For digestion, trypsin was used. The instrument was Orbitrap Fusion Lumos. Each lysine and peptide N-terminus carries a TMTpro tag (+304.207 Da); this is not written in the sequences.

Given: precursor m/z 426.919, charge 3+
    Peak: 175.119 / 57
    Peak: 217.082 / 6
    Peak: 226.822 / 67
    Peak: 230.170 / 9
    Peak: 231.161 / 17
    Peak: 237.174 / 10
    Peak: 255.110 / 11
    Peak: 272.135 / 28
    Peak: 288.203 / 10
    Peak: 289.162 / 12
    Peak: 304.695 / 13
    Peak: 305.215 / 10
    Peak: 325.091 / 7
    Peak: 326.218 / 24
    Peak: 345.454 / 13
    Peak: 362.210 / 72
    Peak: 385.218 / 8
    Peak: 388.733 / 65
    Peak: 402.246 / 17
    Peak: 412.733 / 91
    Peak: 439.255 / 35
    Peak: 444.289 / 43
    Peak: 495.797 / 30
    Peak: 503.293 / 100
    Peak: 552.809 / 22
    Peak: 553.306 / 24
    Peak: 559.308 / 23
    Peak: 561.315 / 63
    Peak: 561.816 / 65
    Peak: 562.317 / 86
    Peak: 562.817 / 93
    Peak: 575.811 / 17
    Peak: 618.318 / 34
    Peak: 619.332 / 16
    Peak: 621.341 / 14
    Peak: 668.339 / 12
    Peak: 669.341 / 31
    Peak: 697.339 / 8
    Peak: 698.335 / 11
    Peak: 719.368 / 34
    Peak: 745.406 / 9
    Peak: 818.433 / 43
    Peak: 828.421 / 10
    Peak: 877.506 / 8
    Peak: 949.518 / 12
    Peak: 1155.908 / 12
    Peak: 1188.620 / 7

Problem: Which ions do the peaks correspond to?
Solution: y4 = 503.293, b4++ = 388.733, y1 = 175.119, y7 = 818.433, b5++ = 439.255, y6 = 719.368, y5 = 618.318, b6++ = 495.797, y2-NH3 = 272.135, b1++ = 231.161, y3 = 402.246, y2 = 289.162, cleaved tag = 305.215, b5 = 877.506, y3-NH3 = 385.218

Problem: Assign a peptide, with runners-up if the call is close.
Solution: RVTDTLNR
Conf.: very high

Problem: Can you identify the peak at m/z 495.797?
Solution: m/z 495.797 is identified as b6++, representing the first 6 residues (RVTDTL), charge 2+.